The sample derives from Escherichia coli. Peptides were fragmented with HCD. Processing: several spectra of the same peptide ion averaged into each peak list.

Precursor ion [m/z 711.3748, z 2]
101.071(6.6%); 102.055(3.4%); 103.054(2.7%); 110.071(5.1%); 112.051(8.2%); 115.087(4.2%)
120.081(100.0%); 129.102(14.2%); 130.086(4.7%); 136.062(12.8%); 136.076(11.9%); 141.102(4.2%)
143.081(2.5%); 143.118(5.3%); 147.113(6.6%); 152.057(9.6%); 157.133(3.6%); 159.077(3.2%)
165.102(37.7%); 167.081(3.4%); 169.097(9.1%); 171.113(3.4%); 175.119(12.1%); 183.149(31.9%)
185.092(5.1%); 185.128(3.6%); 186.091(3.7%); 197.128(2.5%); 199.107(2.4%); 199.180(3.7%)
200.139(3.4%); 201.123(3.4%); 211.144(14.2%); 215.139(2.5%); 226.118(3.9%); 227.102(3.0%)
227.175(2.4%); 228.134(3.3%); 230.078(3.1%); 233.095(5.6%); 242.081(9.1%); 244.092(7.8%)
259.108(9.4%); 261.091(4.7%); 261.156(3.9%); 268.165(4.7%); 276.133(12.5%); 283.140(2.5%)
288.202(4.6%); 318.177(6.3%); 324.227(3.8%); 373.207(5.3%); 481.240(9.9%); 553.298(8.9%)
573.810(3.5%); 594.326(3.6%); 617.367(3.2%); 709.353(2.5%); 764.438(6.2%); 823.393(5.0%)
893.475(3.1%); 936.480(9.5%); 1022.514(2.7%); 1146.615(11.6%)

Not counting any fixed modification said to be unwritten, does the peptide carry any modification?
No, none to report.

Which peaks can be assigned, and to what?
y1: 147.113
y2: 261.156
y3: 318.177
y4: 481.240
y5: 594.326
y6: 709.353
y7: 823.393
y8: 936.480
y10: 1146.615
y10^2+: 573.810
b2: 276.133
y1-H2O: 129.102
y1-NH3: 130.086
b2-NH3: 259.108
PIL internal: 324.227
PILND internal: 553.298
imm. Q: 101.071
imm. F: 120.081
imm. Y: 136.076

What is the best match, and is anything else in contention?
FQPILNDIYGNK (prob. 0.99)

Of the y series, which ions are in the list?
y1, y2, y3, y4, y5, y6, y7, y8 and y10.

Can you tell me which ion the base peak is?
Assignment for m/z 120.081: imm. F, i.e. the immonium ion of phenylalanine.

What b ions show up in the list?
b2.

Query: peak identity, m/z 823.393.
For m/z 823.393, the assignment is y7: the last 7 residues (NDIYGNK), charge 1+.